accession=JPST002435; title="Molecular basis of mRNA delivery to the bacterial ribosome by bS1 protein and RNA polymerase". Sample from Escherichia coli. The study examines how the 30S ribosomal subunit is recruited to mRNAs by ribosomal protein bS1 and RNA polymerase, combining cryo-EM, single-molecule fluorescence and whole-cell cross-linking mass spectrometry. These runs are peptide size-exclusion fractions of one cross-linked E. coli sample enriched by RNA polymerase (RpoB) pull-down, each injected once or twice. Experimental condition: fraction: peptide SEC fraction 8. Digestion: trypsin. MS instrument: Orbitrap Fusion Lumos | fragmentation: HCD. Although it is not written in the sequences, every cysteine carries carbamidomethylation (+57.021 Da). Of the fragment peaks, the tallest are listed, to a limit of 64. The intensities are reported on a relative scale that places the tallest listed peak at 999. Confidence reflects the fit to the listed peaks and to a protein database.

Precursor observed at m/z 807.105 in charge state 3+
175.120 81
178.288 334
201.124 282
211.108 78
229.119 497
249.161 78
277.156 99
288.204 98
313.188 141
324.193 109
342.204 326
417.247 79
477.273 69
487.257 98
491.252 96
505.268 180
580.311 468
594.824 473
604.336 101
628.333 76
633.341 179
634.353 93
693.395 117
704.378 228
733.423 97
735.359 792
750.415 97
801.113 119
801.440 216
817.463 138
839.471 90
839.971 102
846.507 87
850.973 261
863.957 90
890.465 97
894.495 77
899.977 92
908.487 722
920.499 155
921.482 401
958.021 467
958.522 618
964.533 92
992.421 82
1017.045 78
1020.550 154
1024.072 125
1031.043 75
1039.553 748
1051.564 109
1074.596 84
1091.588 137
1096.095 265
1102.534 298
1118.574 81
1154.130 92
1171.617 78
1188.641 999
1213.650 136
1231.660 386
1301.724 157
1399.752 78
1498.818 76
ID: EVIYVDSPSKLPAVNNIYELR [99%]
Formula: C110H175N27O34 | Species: Escherichia coli | Residues the ladder does not order: E1-V2, S7-K10
Peak identities: y1+ at 175.120, a2+ at 201.124, b2-H2O+ at 211.108, b2+ at 229.119, int(IY-CO) at 249.161, int(IY) at 277.156, y2+ at 288.204, int(PSK) at 313.188, b3-H2O+ at 324.193, b3+ at 342.204, y3+ at 417.247, a4+ at 477.273, b4-H2O+ at 487.257, int(IYVD) at 491.252, b4+ at 505.268, y4+ at 580.311, y10++ at 594.824, b5+ at 604.336, y5+ at 693.395, y13-NH3++ at 750.415, y15++ at 850.973, b16++ at 863.957, y16-NH3++ at 899.977, y16++ at 908.487, b17++ at 920.499, y7+ at 921.482, y17++ at 958.021, y17++ isotope at 958.522, y8+ at 1020.550, y18-NH3++ at 1031.043, y18++ at 1039.553, y9+ at 1091.588, y19++ at 1096.095, b10+ at 1118.574, y10-NH3+ at 1171.617, y10+ at 1188.641, b11-H2O+ at 1213.650, b11+ at 1231.660, y11+ at 1301.724, b13+ at 1399.752, b14+ at 1498.818
Likely also present: IGTTGAIQPHINVGDVLVTTASVR [z=3] - y6+ at 634.353, y7+ at 733.423, b9+ at 839.471, y8+ at 846.507